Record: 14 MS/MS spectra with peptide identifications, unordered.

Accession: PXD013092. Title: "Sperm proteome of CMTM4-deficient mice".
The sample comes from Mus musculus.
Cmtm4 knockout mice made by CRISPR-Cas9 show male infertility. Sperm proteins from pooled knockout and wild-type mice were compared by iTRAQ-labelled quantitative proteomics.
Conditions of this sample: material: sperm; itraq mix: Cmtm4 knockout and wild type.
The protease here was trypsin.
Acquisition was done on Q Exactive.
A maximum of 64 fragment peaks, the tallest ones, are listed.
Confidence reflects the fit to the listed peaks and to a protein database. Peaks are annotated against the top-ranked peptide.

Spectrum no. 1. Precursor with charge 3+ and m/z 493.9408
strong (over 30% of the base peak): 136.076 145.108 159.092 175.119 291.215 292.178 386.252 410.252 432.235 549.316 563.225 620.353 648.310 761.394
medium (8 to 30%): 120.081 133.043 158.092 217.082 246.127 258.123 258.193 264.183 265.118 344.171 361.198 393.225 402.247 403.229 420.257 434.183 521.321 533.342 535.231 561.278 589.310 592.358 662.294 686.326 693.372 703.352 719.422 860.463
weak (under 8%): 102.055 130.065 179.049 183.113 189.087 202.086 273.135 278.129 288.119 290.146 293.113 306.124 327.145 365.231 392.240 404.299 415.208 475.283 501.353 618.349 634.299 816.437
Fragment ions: 175.12 y1, 361.20 y2, 432.24 y3, 561.28 y4, 648.31 y5, 761.39 y6, 860.46 y7, 258.19 b1, 386.25 b2, 549.32 b3, 620.35 b4, 719.42 b5, 158.09 y1-NH3, 344.17 y2-NH3, 415.21 y3-NH3, 521.32 a3, 592.36 a4, 189.09 internal SE-CO, 217.08 internal SE, 258.12 internal AW, 288.12 internal SEA, 102.06 imm. E, 136.08 imm. Y, 159.09 imm. W, 145.11 tag ion
Peptide call: [+144.1021]-LQYAVISEAWR
Estimated confidence: confident
Chemical formula: C66[13C]3H106N17[15N]O18
Intensity explained: 54%
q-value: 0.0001
Species: Mus musculus
Precursor neutral mass: 1478.801 Da

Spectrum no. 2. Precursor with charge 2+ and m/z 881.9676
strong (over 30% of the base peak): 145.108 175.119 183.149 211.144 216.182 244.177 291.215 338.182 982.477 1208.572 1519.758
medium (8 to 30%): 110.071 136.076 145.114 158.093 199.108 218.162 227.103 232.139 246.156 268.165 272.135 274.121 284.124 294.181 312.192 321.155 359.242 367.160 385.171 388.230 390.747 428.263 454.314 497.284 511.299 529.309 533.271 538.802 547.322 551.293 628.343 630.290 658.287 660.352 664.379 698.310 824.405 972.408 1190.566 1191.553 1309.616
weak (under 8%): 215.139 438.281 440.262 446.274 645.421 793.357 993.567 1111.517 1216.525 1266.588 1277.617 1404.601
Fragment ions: 175.12 y1, 388.23 y3, 551.29 y4, 664.38 y5, 824.41 y6, 982.48 y8, 1111.52 y9, 1208.57 y10, 1309.62 y11, 1519.76 y13, 244.18 b1, 454.31 b3, 158.09 y1-NH3, 272.14 y2-NH3, 1190.57 y10-H2O, 1191.55 y10-NH3, 216.18 a1, 284.12 internal PEG, 294.18 internal PLT-H2O, 312.19 internal PLT, 385.17 internal TPEG, 658.29 internal PEGTC[+57.0215]L, 136.08 imm. Y, 145.11 tag ion
Peptide call: [+144.1021]-VPLTPEGTC[+57.0215]LYVNR
Estimated confidence: confident
Chemical formula: C75[13C]3H127N20[15N]O23S
Intensity explained: 49%
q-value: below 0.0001
Species: Mus musculus
Precursor neutral mass: 1761.921 Da

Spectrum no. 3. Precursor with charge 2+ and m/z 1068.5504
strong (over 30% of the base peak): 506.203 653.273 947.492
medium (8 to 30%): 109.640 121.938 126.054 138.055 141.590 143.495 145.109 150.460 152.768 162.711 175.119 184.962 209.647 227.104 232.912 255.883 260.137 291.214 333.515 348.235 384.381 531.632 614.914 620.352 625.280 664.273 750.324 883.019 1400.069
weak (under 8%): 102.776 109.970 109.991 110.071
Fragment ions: 291.21 y1, 947.49 y7, 260.14 b1, 506.20 b3, 653.27 b4, 750.32 b5, 625.28 a4, 145.11 tag ion
Peptide call: [+144.1021]-DMDFPVVLQPTNTNEK[+144.1021]
Estimated confidence: probable
Chemical formula: C88[13C]6H150N22[15N]2O30S
Intensity explained: 44%
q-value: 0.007
Species: Mus musculus
Precursor neutral mass: 2135.086 Da

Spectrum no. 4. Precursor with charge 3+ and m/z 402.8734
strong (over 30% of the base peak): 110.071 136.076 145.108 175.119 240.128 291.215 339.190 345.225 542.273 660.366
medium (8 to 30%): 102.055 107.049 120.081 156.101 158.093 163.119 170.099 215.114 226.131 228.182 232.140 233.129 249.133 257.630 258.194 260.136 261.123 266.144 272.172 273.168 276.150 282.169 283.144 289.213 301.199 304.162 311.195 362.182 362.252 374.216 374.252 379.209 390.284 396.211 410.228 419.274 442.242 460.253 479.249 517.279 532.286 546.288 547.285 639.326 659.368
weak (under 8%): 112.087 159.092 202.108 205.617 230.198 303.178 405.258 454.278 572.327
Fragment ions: 175.12 y1, 232.14 y2, 379.21 y3, 542.27 y4, 639.33 y5, 339.19 b2, 170.10 b2^2+, 410.23 b3, 205.62 b3^2+, 249.13 b4^2+, 158.09 y1-NH3, 215.11 y2-NH3, 362.18 y3-NH3, 479.25 b4-H2O, 240.13 b4-H2O^2+, 311.20 a2, 233.13 internal PY-CO, 261.12 internal PY, 110.07 imm. H, 112.09 imm. R-NH3, 120.08 imm. F, 136.08 imm. Y, 145.11 tag ion
Peptide call: [+144.1021]-GHASAPYFGR
Estimated confidence: probable
Chemical formula: C52[13C]3H79N16[15N]O14
Intensity explained: 51%
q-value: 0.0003
Species: Mus musculus
Precursor neutral mass: 1205.598 Da

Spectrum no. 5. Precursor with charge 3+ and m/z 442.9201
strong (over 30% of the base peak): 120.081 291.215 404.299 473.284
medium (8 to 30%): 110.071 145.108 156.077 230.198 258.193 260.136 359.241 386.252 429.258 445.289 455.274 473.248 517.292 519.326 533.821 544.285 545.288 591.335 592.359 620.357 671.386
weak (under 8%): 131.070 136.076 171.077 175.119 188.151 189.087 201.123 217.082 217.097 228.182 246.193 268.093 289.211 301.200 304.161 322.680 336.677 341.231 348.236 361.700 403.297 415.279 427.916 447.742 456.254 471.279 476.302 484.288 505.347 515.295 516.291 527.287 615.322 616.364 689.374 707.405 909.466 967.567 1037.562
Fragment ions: 291.22 y1, 404.30 y2, 519.33 y3, 707.41 y5, 258.19 b1, 359.24 b2, 473.28 b3, 620.36 b4, 341.23 b2-H2O, 455.27 b3-H2O, 456.25 b3-NH3, 689.37 b5-H2O, 230.20 a1, 445.29 a3, 592.36 a4, 171.08 internal ST-H2O, 189.09 internal ST, 217.08 internal TD, 120.08 imm. F, 145.11 tag ion
Peptide call: [+144.1021]-ITNFSTDIK[+144.1021]
Estimated confidence: confident
Chemical formula: C54[13C]6H99N13[15N]2O18
Intensity explained: 63%
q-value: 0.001
Species: Mus musculus
Precursor neutral mass: 1325.738 Da

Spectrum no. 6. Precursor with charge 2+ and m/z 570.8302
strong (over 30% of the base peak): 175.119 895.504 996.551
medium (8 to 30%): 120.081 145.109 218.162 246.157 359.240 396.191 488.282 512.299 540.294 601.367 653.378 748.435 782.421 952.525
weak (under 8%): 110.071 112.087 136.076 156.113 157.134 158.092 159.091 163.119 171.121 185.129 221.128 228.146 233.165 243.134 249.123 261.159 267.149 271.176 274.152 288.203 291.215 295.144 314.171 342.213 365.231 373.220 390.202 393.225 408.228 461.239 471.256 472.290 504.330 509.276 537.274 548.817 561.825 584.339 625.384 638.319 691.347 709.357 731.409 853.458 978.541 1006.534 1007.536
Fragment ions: 175.12 y1, 288.20 y2, 359.24 y3, 488.28 y4, 601.37 y5, 748.44 y6, 895.50 y7, 246.16 b1, 393.23 b2, 540.29 b3, 653.38 b4, 782.42 b5, 853.46 b6, 158.09 y1-NH3, 271.18 y2-NH3, 342.21 y3-NH3, 471.26 y4-NH3, 584.34 y5-NH3, 731.41 y6-NH3, 218.16 a1, 365.23 a2, 512.30 a3, 625.38 a4, 561.83 parent-H2O^2+, 157.13 internal AL-CO, 185.13 internal AL, 233.17 internal FL-CO, 243.13 internal LE, 261.16 internal FL, 267.15 internal FF-CO, 295.14 internal FF, 314.17 internal LEA, 390.20 internal FLE, 408.23 internal FFL, 461.24 internal FLEA, 537.27 internal FFLE, 112.09 imm. R-NH3, 120.08 imm. F, 145.11 tag ion
Peptide call: [+144.1021]-TFFLEALR
Estimated confidence: confident
Chemical formula: C52[13C]3H85N12[15N]O13
Intensity explained: 66%
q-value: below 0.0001
Species: Mus musculus
Precursor neutral mass: 1139.646 Da

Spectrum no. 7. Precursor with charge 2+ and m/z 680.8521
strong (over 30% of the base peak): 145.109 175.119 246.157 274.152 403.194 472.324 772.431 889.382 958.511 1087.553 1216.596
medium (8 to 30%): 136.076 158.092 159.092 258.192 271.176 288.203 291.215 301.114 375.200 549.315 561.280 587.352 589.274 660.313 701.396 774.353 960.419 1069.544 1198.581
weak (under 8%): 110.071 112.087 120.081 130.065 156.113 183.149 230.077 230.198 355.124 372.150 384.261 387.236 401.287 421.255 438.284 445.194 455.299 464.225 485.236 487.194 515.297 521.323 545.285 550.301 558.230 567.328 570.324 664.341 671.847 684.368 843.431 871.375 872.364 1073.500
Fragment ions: 175.12 y1, 288.20 y2, 401.29 y3, 472.32 y4, 587.35 y5, 701.40 y6, 772.43 y7, 958.51 y8, 1087.55 y9, 274.15 b1, 403.19 b2, 589.27 b3, 660.31 b4, 774.35 b5, 889.38 b6, 960.42 b7, 1073.50 b8, 158.09 y1-NH3, 271.18 y2-NH3, 384.26 y3-NH3, 455.30 y4-NH3, 570.32 y5-NH3, 684.37 y6-NH3, 1069.54 y9-H2O, 871.38 b6-H2O, 246.16 a1, 375.20 a2, 561.28 a3, 671.85 parent-H2O^2+, 230.08 internal ND, 301.11 internal AND, 372.15 internal ANDA, 487.19 internal WAND, 112.09 imm. R-NH3, 159.09 imm. W, 145.11 tag ion
Peptide call: [+144.1021]-EEWANDALLR
Estimated confidence: confident
Chemical formula: C57[13C]3H93N16[15N]O19
Intensity explained: 76%
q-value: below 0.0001
Species: Mus musculus
Precursor neutral mass: 1359.690 Da

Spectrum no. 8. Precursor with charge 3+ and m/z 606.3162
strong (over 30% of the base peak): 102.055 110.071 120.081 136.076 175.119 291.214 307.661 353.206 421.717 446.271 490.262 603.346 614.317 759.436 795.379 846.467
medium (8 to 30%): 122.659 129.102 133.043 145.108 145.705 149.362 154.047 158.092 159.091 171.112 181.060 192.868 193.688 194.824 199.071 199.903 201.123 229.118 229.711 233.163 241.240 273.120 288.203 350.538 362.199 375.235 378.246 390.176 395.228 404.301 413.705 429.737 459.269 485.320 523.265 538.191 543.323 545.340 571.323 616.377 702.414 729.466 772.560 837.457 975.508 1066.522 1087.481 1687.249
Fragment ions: 175.12 y1, 490.26 y4, 603.35 y5, 702.41 y6, 759.44 y7, 846.47 y8, 975.51 y9, 353.21 b2, 614.32 b4, 307.66 b4^2+, 421.72 b6^2+, 158.09 y1-NH3, 273.12 y2-NH3, 201.12 internal LS, 229.12 internal LD, 102.06 imm. E, 110.07 imm. H, 120.08 imm. F, 145.11 tag ion
Peptide call: [+144.1021]-AHFNLDESGVLSLDR
Estimated confidence: confident
Chemical formula: C76[13C]3H125N22[15N]O26
Intensity explained: 48%
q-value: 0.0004
Species: Mus musculus
Precursor neutral mass: 1815.927 Da

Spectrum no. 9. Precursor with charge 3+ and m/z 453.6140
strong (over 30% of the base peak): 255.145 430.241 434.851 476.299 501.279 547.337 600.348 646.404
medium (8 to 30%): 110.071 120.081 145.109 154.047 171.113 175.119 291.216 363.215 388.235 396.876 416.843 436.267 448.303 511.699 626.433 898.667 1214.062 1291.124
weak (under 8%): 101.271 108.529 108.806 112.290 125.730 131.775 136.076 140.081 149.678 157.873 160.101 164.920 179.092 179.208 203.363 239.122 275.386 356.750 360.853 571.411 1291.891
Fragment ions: 175.12 y1, 430.24 y4, 501.28 y5, 600.35 y6, 363.22 b2, 476.30 b3, 547.34 b4, 646.40 b5, 255.15 y2-NH3, 448.30 a3, 171.11 internal AV, 120.08 imm. F, 145.11 tag ion
Peptide call: [+144.1021]-AFLAVLVASAPR
Estimated confidence: confident
Chemical formula: C61[13C]3H107N16[15N]O15
Intensity explained: 60%
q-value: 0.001
Species: Mus musculus
Precursor neutral mass: 1357.820 Da

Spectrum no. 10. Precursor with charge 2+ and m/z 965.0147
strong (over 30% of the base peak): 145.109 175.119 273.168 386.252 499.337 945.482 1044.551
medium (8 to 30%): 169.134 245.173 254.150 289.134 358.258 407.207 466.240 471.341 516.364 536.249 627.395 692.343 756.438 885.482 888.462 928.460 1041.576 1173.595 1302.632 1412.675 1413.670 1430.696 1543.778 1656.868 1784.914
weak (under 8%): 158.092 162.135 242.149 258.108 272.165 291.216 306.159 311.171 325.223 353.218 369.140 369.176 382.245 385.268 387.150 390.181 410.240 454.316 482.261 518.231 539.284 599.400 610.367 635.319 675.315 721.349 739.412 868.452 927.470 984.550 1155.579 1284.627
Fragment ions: 175.12 y1, 306.16 y2, 407.21 y3, 536.25 y4, 635.32 y5, 692.34 y6, 888.46 y8, 945.48 y9, 1044.55 y10, 1173.60 y11, 1302.63 y12, 1430.70 y13, 1543.78 y14, 1656.87 y15, 273.17 b1, 386.25 b2, 499.34 b3, 627.40 b4, 756.44 b5, 885.48 b6, 984.55 b7, 1041.58 b8, 158.09 y1-NH3, 289.13 y2-NH3, 390.18 y3-NH3, 675.32 y6-NH3, 927.47 y9-H2O, 928.46 y9-NH3, 1155.58 y11-H2O, 1284.63 y12-H2O, 1412.68 y13-H2O, 1413.67 y13-NH3, 610.37 b4-NH3, 739.41 b5-NH3, 868.45 b6-NH3, 245.17 a1, 358.26 a2, 471.34 a3, 599.40 a4, 242.15 internal LQ, 254.15 internal VGP, 258.11 internal QE, 311.17 internal GPVG, 353.22 internal VGPV, 369.14 internal QEE-H2O, 387.15 internal QEE, 482.26 internal PVGVE, 145.11 tag ion
Peptide call: [+144.1021]-QLLQEEVGPVGVETMR
Estimated confidence: confident
Chemical formula: C80[13C]3H141N22[15N]O27S
Intensity explained: 90%
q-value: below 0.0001
Species: Mus musculus
Precursor neutral mass: 1928.015 Da

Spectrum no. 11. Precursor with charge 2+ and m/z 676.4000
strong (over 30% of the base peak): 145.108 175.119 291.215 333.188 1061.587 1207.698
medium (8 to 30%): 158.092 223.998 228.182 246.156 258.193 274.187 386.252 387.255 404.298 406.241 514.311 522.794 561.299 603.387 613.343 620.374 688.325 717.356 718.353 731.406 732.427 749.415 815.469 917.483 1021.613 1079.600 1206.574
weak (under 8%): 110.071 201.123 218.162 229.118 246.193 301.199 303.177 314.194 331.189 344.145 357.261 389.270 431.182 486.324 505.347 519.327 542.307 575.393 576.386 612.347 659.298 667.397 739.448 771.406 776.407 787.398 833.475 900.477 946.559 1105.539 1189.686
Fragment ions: 291.22 y1, 406.24 y2, 519.33 y3, 620.37 y4, 749.42 y5, 1021.61 y6, 331.19 b1, 603.39 b2, 732.43 b3, 833.48 b4, 946.56 b5, 1061.59 b6, 274.19 y1-NH3, 731.41 y5-H2O, 815.47 b4-H2O, 575.39 a2, 667.40 parent-H2O^2+, 145.11 tag ion
Peptide call: [+144.1021]-WK[+144.1021]ETLDK[+144.1021]
Estimated confidence: confident
Chemical formula: C54[13C]9H102N13[15N]3O16
Intensity explained: 40%
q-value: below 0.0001
Species: Mus musculus
Precursor neutral mass: 1350.785 Da

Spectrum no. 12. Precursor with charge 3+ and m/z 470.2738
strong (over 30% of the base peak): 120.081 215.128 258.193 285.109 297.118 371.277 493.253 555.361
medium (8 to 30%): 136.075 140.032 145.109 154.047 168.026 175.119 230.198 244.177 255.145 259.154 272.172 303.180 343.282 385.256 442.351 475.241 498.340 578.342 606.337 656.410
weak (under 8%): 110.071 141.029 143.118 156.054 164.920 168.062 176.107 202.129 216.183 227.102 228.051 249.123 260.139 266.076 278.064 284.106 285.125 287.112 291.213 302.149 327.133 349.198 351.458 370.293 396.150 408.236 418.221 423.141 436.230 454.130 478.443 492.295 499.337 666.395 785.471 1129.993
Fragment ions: 175.12 y1, 272.17 y2, 385.26 y3, 498.34 y4, 555.36 y5, 656.41 y6, 202.13 b1, 349.20 b2, 436.23 b3, 493.25 b4, 606.34 b5, 255.15 y2-NH3, 785.47 y7-H2O, 418.22 b3-H2O, 475.24 b4-H2O, 408.24 a3, 578.34 a5, 120.08 imm. F, 145.11 tag ion
Peptide call: [+144.1021]-GFSGLFTGLIPR
Estimated confidence: confident
Chemical formula: C64[13C]3H105N16[15N]O16
Intensity explained: 39%
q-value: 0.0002
Species: Mus musculus
Precursor neutral mass: 1407.800 Da

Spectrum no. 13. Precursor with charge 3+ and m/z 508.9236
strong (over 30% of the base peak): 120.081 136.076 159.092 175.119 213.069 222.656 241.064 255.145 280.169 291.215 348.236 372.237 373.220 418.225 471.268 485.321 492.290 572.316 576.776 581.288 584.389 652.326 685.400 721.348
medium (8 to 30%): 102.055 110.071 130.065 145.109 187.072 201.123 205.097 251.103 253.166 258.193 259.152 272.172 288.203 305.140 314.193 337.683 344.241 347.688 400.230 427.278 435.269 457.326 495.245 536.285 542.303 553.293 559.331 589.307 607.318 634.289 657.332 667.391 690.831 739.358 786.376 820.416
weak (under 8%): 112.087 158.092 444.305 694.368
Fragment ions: 175.12 y1, 444.31 y3, 222.66 y3^2+, 559.33 y4, 280.17 y4^2+, 337.68 y5^2+, 495.25 y7^2+, 576.78 y8^2+, 634.29 y9^2+, 258.19 b1, 373.22 b2, 536.29 b3, 158.09 y1-NH3, 314.19 y2-NH3, 427.28 y3-NH3, 542.30 y4-NH3, 657.33 y5-NH3, 786.38 y6-NH3, 102.06 imm. E, 112.09 imm. R-NH3, 136.08 imm. Y, 159.09 imm. W, 145.11 tag ion
Peptide call: [+144.1021]-LDYWEDDLRR
Estimated confidence: confident
Chemical formula: C65[13C]3H101N18[15N]O21
Intensity explained: 33%
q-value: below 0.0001
Precursor neutral mass: 1523.749 Da

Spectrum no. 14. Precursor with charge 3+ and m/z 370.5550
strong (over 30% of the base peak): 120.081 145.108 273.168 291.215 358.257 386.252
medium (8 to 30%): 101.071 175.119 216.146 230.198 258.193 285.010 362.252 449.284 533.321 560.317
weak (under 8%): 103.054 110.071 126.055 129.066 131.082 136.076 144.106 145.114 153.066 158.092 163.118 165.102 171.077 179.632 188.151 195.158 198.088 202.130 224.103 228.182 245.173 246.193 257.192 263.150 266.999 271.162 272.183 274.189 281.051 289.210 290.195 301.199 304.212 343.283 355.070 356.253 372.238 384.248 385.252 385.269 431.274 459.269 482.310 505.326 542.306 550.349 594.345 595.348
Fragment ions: 291.22 y1, 362.25 y2, 449.28 y3, 216.15 b1, 273.17 b2, 386.25 b3, 533.32 b4, 274.19 y1-NH3, 431.27 y3-H2O, 560.32 y4-NH3, 188.15 a1, 245.17 a2, 358.26 a3, 505.33 a4, 101.07 imm. Q, 120.08 imm. F, 145.11 tag ion
Peptide call: [+144.1021]-AGIFQSAK[+144.1021]
Estimated confidence: confident
Chemical formula: C45[13C]6H84N12[15N]2O13
Intensity explained: 73%
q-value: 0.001
Species: Mus musculus
Precursor neutral mass: 1108.643 Da